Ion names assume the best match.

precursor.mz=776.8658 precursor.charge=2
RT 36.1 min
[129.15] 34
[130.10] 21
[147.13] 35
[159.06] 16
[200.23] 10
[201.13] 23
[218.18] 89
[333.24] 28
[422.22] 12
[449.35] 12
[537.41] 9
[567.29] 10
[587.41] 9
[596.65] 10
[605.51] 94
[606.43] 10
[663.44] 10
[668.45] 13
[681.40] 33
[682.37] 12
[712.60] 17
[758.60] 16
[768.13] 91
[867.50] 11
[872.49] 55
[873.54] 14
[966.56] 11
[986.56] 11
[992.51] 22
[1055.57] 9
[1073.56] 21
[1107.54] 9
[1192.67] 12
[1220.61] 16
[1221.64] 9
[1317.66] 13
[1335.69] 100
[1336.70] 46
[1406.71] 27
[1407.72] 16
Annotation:
147.13,y1
218.18,y2
333.24,y3
567.29,y5
681.40,y6
867.50,y8
966.56,y9
605.51,y11^2
712.60,y13^2
587.41,b5
872.49,b8
986.56,b9
1073.56,b10
537.41,b10^2
1220.61,b11
1335.69,b12
1406.71,b13
129.15,y1-H2O
200.23,y2-H2O
668.45,b6-H2O
1055.57,b10-H2O
1317.66,b12-H2O
201.13,a2 or y2-NH3
1192.67,y11-NH3 or a11
768.13,prec-H2O^2
682.37,y6 isotope
873.54,b8 isotope
1221.64,b11 isotope
1336.70,b12 isotope
1407.72,b13 isotope
Proposed peptide: EVDSRVADNSFDAK (99%)
Modified residues: none; Elemental formula: C64H101N19O26; Theoretical neutral mass: 1551.7165 Da; Precursor error: +0.3 ppm; Explained intensity: 87%; Backbone bonds with an ion: 10 of 13; From protein: Nucleolar and coiled-body phosphoprotein 1 (NOLC1, Q14978); Protein positions: 634-647; Organism: Homo sapiens; Order taken from the database: V2-D3, S4-R5, A7-D8

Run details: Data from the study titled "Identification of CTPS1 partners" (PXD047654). Sampled organism(s): Homo sapiens. Experimental condition: strain: HEK293T; material: cells; extract: GFP-Trap immunoprecipitate, on-bead tryptic digest. The sample was digested using trypsin. Fragmentation: HCD; instrument: Orbitrap Fusion. Expect fragment mass errors of up to 0.5 m/z.